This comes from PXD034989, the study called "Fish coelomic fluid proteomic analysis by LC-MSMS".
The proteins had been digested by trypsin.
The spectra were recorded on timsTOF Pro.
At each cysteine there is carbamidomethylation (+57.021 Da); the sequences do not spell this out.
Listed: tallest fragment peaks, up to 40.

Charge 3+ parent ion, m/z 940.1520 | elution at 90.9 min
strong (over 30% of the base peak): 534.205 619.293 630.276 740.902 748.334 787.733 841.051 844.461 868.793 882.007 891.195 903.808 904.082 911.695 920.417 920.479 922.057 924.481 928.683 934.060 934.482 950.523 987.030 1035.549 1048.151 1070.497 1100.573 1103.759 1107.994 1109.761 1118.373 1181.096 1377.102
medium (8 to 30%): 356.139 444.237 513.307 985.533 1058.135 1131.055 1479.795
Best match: LTLMCETAPNPLTLDLQGDLEAFKK (confidence 0.90)
Precursor error: +1.7 ppm
Share of listed intensity explained: 24%
Bonds covered: 6 of 24
Observed mass: 2817.434 Da
Peak labels:
534.205  int(LMCE)
619.293  b5
748.334  b6
844.461  y15 2+
920.417  b8
934.482  precursor-NH3 3+
985.533  y18 2+
1035.549  y9
1100.573  y20 2+